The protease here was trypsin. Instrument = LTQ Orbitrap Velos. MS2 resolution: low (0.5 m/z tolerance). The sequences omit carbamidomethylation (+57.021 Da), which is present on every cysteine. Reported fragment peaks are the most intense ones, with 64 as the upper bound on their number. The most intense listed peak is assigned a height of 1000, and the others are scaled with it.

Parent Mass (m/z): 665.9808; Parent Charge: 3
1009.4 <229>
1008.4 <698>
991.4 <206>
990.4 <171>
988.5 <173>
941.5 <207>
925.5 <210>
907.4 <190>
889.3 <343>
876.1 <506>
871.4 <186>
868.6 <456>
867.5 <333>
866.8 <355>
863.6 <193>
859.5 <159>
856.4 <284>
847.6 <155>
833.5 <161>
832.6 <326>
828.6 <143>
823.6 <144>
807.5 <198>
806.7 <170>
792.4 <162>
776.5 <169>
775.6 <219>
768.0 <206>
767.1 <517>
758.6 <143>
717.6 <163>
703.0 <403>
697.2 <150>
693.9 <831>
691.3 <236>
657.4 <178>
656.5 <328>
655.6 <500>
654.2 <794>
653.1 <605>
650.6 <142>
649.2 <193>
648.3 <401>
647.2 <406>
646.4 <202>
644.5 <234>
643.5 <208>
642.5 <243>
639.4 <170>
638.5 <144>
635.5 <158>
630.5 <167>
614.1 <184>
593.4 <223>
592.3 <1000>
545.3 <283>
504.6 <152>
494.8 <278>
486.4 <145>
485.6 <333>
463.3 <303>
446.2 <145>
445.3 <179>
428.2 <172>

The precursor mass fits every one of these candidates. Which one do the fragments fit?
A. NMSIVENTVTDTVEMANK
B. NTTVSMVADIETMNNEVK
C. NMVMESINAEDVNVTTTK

Answer: A
Compare the matched b and y ions: 15 for A, 1 for B and 4 for C.

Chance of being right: 99%
Annotation: 592.3 is y5+, 693.9 is b13-H2O++, 1008.4 is y9+, 876.1 is y16++, 868.6 is b16++, 703.0 is b13++, 889.3 is b8+, 832.6 is y15++, 463.3 is y4+, 545.3 is b5+ or b10++, 494.8 is b9++, 691.3 is y6+, 1009.4 is y9+ iso1, 593.4 is y5+ iso1, 925.5 is b17++, 941.5 is y17++, 646.4 is a6+, 907.4 is y8+, 871.4 is b8-H2O+, 445.3 is y4-H2O+ or b8++, 988.5 is b9+, 428.2 is b4-H2O+, 792.4 is y7+